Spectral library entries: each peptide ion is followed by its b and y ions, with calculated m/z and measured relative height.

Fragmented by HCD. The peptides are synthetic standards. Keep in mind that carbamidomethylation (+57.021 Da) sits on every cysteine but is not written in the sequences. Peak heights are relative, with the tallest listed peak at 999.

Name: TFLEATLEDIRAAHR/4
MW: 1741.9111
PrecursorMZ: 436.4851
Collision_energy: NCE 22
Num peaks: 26
175.119 31 y1
241.817 7 y6^3
249.123 135 b2
280.160 4 y7^3
305.680 11 y5^2
312.178 4 y2
323.174 32 y8^3
360.868 105 y9^3
362.222 361 y6^2
383.215 3 y3
394.551 43 y10^3
418.230 8 y11^3
419.736 272 y7^2
454.252 9 y4
461.244 14 y12^3
484.257 999 y8^2
491.250 73 b4
498.939 69 y13^3
540.799 675 y9^2
547.962 7 y14^3
562.287 77 b5
591.323 177 y10^2
626.841 275 y11^2
663.335 57 b6
691.363 88 y12^2
776.419 5 b7

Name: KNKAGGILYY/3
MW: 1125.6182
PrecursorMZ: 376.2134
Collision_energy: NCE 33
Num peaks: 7
182.081 999 y1
243.145 37 b2
335.206 51 b7^2
345.145 61 y2
556.320 98 b6
669.404 365 b7
782.488 202 b8

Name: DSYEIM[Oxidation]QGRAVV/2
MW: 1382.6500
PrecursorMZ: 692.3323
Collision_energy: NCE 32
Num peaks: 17
118.086 82 y1
203.066 168 b2
217.155 95 y2
366.130 277 b3
444.293 113 y4
495.172 446 b4
501.314 491 y5
548.740 45 b9^2
584.259 40 b10^2
608.256 79 b5
629.373 577 y6
776.408 999 y7
889.492 607 y8
1018.535 401 y9
1096.473 116 b9
1167.510 226 b10
1181.598 61 y10

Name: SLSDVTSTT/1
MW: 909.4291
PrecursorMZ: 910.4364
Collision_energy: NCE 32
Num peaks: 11
120.066 10 y1
201.123 574 b2
221.113 116 y2
288.155 137 b3
403.182 999 b4
409.193 58 y4
502.251 257 b5
508.261 23 y5
603.298 202 b6
690.330 40 b7
791.378 22 b8

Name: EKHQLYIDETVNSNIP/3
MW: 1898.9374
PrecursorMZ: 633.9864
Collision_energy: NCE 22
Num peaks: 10
116.071 688 y1
229.155 43 y2
514.264 28 b8^2
629.309 31 b10^2
678.843 45 b11^2
735.865 83 b12^2
779.381 61 b13^2
836.402 751 b14^2
892.944 999 b15^2
912.494 18 b7

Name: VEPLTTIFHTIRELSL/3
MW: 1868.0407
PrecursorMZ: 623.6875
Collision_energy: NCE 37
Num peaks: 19
110.071 830 H immonium
132.102 103 y1
219.134 223 y2
229.118 682 b2
484.780 94 y8^2
558.314 100 y9^2
617.362 170 y5
665.380 85 y11^2
715.904 350 y12^2
730.446 330 y6
769.422 78 b13^2
772.446 238 y13^2
820.972 101 y14^2
831.493 860 y7
968.552 966 y8
1115.621 999 y9
1228.705 222 y10
1329.753 79 y11
1430.800 81 y12